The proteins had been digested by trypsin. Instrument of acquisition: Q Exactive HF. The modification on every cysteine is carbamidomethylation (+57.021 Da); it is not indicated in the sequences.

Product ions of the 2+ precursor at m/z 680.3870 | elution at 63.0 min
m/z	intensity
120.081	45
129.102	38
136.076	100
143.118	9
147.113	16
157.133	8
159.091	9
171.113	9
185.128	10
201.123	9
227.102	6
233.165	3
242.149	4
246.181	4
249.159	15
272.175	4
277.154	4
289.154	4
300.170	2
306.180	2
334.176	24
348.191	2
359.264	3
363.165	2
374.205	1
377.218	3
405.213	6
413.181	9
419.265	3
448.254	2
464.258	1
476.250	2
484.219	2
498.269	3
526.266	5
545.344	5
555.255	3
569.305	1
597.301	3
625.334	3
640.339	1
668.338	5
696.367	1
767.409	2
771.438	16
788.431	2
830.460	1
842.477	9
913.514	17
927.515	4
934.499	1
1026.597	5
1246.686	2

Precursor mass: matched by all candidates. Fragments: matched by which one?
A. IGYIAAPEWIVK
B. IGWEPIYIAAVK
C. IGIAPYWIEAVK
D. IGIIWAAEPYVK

Selected: A, IGYIAAPEWIVK. The number of matched b and y ions is 11 for A, 5 for B, 4 for C and 4 for D.

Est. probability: 0.99
Assigned peaks: y1 = 147.113, y2 = 246.181, y3 = 359.264, y4 = 545.344, y6 = 771.438, y7 = 842.477, y8 = 913.514, y9 = 1026.597, y11 = 1246.686, b2 = 171.113, b3 = 334.176, y1-H2O = 129.102, y6-H2O^2 = 377.218, y8-H2O^2 = 448.254, a2 = 143.118, a3 = 306.180, IA-CO internal = 157.133, IA internal = 185.128, PE internal = 227.102, YI-CO internal = 249.159, WI-CO internal = 272.175, YI internal = 277.154, WI internal = 300.170, YIA internal = 348.191, GYIA internal = 405.213, PEW internal = 413.181, APEW internal = 484.219, PEWI internal = 526.266, PEWIV internal = 625.334, Imm-Y = 136.076, Imm-W = 159.091